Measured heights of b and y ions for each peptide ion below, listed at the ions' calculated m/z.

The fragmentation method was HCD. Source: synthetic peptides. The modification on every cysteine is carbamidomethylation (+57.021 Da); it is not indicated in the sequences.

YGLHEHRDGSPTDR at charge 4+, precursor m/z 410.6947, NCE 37
(175.119 1.00) "y(1)"
(244.627 0.11) "y(4)(2+)"
(290.146 0.27) "y(2)"
(374.167 0.05) "y(7)(2+)"
(391.194 0.51) "y(3)"
(436.201 0.32) "y(11)(3+)"
(452.218 0.13) "y(8)(2+)"
(488.246 0.29) "y(4)"
(492.903 0.05) "y(13)(3+)"
(520.747 0.57) "y(9)(2+)"
(575.278 0.05) "y(5)"
(576.763 0.19) "b(10)(2+)"
(585.268 0.52) "y(10)(2+)"
(632.300 0.24) "y(6)"
(653.798 0.27) "y(11)(2+)"
(747.327 0.12) "y(7)"

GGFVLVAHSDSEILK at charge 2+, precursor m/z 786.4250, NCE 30
(147.113 0.28) "y(1)"
(260.197 0.27) "y(2)"
(262.119 0.50) "b(3)"
(361.187 0.56) "b(4)"
(373.281 0.11) "y(3)"
(464.740 0.07) "y(8)(2+)"
(474.271 0.44) "b(5)"
(500.259 0.07) "y(9)(2+)"
(549.793 0.11) "y(10)(2+)"
(573.340 0.14) "b(6)"
(589.356 0.13) "y(5)"
(606.335 0.26) "y(11)(2+)"
(644.377 0.07) "b(7)"
(655.869 0.12) "y(12)(2+)"
(704.383 0.09) "y(6)"
(729.404 0.02) "y(13)(2+)"
(781.436 0.11) "b(8)"
(791.415 0.33) "y(7)"
(868.468 0.06) "b(9)"
(928.473 0.64) "y(8)"
(983.495 0.12) "b(10)"
(999.511 1.00) "y(9)"
(1098.579 0.59) "y(10)"
(1199.569 0.32) "b(12)"
(1211.663 0.33) "y(11)"
(1310.731 0.03) "y(12)"
(1312.653 0.29) "b(13)"
(1425.737 0.17) "b(14)"

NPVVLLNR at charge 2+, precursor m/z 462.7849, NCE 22
(175.119 0.03) "y(1)"
(212.103 0.24) "b(2)"
(289.162 0.11) "y(2)"
(307.703 0.02) "y(5)(2+)"
(311.171 0.44) "b(3)"
(357.237 0.06) "y(6)(2+)"
(402.246 0.41) "y(3)"
(405.763 0.66) "y(7)(2+)"
(410.240 0.19) "b(4)"
(515.330 0.80) "y(4)"
(523.324 0.07) "b(5)"
(614.398 1.00) "y(5)"
(636.408 0.02) "b(6)"
(713.467 0.34) "y(6)"
(810.520 0.02) "y(7)"

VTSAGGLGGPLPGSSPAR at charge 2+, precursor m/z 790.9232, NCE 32
(175.119 0.03) "y(1)"
(201.123 0.08) "b(2)"
(288.155 0.03) "b(3)"
(343.209 0.10) "y(3)"
(416.214 0.02) "b(5)"
(430.241 0.07) "y(4)"
(441.246 0.02) "y(9)(2+)"
(473.235 0.06) "b(6)"
(517.273 0.04) "y(5)"
(574.294 0.06) "y(6)"
(586.320 0.07) "b(7)"
(611.831 0.02) "y(14)(2+)"
(643.341 0.03) "b(8)"
(647.349 0.02) "y(15)(2+)"
(671.347 0.90) "y(7)"
(690.865 0.03) "y(16)(2+)"
(700.362 0.03) "b(9)"
(784.431 0.03) "y(8)"
(881.484 0.46) "y(9)"
(910.499 0.04) "b(11)"
(938.505 0.41) "y(10)"
(995.527 1.00) "y(11)"
(1108.611 0.14) "y(12)"
(1165.632 0.17) "y(13)"
(1222.654 0.22) "y(14)"
(1293.691 0.04) "y(15)"
(1380.723 0.05) "y(16)"

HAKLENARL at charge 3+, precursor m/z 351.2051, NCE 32
(132.102 0.10) "y(1)"
(209.103 1.00) "b(2)"
(225.645 0.09) "b(4)(2+)"
(288.203 0.12) "y(2)"
(290.166 0.03) "b(5)(2+)"
(337.198 0.19) "b(3)"
(359.240 0.60) "y(3)"
(422.256 0.04) "y(7)(2+)"
(450.282 0.06) "b(4)"
(473.283 0.86) "y(4)"
(579.325 0.08) "b(5)"
(602.326 0.65) "y(5)"
(715.410 0.45) "y(6)"

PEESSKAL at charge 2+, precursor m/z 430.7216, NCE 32
(132.102 0.93) "y(1)"
(203.139 0.43) "y(2)"
(227.103 1.00) "b(2)"
(331.234 0.47) "y(3)"
(356.145 0.43) "b(3)"
(365.174 0.41) "b(7)(2+)"
(418.266 0.53) "y(4)"
(443.177 0.28) "b(4)"
(505.298 0.34) "y(5)"
(530.209 0.22) "b(5)"
(634.341 0.31) "y(6)"
(729.341 0.71) "b(7)"
(763.383 0.55) "y(7)"

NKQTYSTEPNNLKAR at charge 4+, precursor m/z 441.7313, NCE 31
(175.119 0.09) "y(1)"
(243.145 0.04) "b(2)"
(246.156 0.08) "y(2)"
(271.496 0.03) "y(7)(3+)"
(358.214 0.07) "y(6)(2+)"
(371.204 0.05) "b(3)"
(374.251 0.10) "y(3)"
(406.741 1.00) "y(7)(2+)"
(471.262 0.04) "y(8)(2+)"
(472.251 0.25) "b(4)"
(487.335 0.06) "y(4)"
(521.786 0.06) "y(9)(2+)"
(565.302 0.17) "y(10)(2+)"
(601.378 0.08) "y(5)"
(635.315 0.04) "b(5)"
(715.421 0.08) "y(6)"
(722.347 0.01) "b(6)"
(812.474 0.26) "y(7)"
(941.516 0.03) "y(8)"

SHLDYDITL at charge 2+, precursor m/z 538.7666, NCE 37
(132.102 0.42) "y(1)"
(225.098 0.98) "b(2)"
(233.150 0.46) "y(2)"
(338.182 0.44) "b(3)"
(453.209 0.41) "b(4)"
(616.273 0.16) "b(5)"
(731.299 1.00) "b(6)"
(844.384 0.06) "b(7)"

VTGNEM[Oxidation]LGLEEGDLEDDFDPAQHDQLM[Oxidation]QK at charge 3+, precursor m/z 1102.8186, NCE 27
(147.113 0.02) "y(1)"
(201.123 0.13) "b(2)"
(258.145 0.04) "b(3)"
(275.171 0.04) "y(2)"
(372.188 0.09) "b(4)"
(422.207 0.10) "y(3)"
(458.221 0.05) "y(7)(2+)"
(501.230 0.12) "b(5)"
(522.251 0.02) "y(8)(2+)"
(535.291 0.04) "y(4)"
(606.296 0.82) "y(10)(2+)"
(648.266 0.11) "b(6)"
(663.349 0.10) "y(5)"
(663.809 0.11) "y(11)(2+)"
(737.343 0.12) "y(12)(2+)"
(761.350 0.19) "b(7)"
(778.376 0.08) "y(6)"
(794.857 0.13) "y(13)(2+)"
(818.371 0.05) "b(8)"
(852.370 0.14) "y(14)(2+)"
(915.435 0.19) "y(7)"
(916.891 0.08) "y(15)(2+)"
(931.455 0.10) "b(9)"
(973.433 0.20) "y(16)(2+)"
(1030.947 0.03) "y(17)(2+)"
(1043.494 0.09) "y(8)"
(1059.458 0.34) "y(18)(2+)"
(1060.498 0.24) "b(10)"
(1114.531 0.02) "y(9)"
(1123.979 0.37) "y(19)(2+)"
(1188.500 0.49) "y(20)(2+)"
(1211.584 0.45) "y(10)"
(1245.042 0.22) "y(21)(2+)"
(1246.562 0.03) "b(12)"
(1265.040 0.16) "b(23)(2+)"
(1273.553 1.00) "y(22)(2+)"
(1322.553 0.03) "b(24)(2+)"
(1326.611 0.05) "y(11)"
(1330.095 0.42) "y(23)(2+)"
(1361.589 0.03) "b(13)"
(1386.583 0.02) "b(25)(2+)"
(1403.613 0.19) "y(24)(2+)"
(1468.134 0.07) "y(25)(2+)"
(1473.679 0.04) "y(12)"
(1474.673 0.04) "b(14)"
(1525.156 0.01) "y(26)(2+)"
(1553.666 0.10) "y(27)(2+)"
(1588.706 0.03) "y(13)"
(1703.733 0.03) "y(14)"

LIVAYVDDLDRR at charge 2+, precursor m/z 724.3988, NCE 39
(175.119 0.78) "y(1)"
(227.175 1.00) "b(2)"
(326.244 0.31) "b(3)"
(331.220 0.42) "y(2)"
(397.281 0.12) "b(4)"
(444.730 0.02) "y(7)(2+)"
(526.262 0.06) "y(8)(2+)"
(559.331 0.09) "y(4)"
(560.344 0.02) "b(5)"
(561.781 0.10) "y(9)(2+)"
(611.315 0.11) "y(10)(2+)"
(667.857 0.06) "y(11)(2+)"
(674.358 0.10) "y(5)"
(789.385 0.02) "y(6)"
(888.453 0.02) "y(7)"

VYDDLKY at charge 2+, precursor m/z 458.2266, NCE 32
(182.081 0.11) "y(1)"
(263.139 0.13) "b(2)"
(310.176 1.00) "y(2)"
(378.166 0.04) "b(3)"
(408.692 0.03) "y(6)(2+)"
(423.260 0.33) "y(3)"
(493.193 0.06) "b(4)"
(538.287 0.20) "y(4)"
(653.314 0.70) "y(5)"
(816.377 0.57) "y(6)"

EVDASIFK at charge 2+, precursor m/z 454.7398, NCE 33
(147.113 0.30) "y(1)"
(229.118 0.04) "b(2)"
(294.181 1.00) "y(2)"
(407.265 0.16) "y(3)"
(494.297 0.48) "y(4)"
(565.334 0.35) "y(5)"
(680.361 0.89) "y(6)"
(779.430 0.04) "y(7)"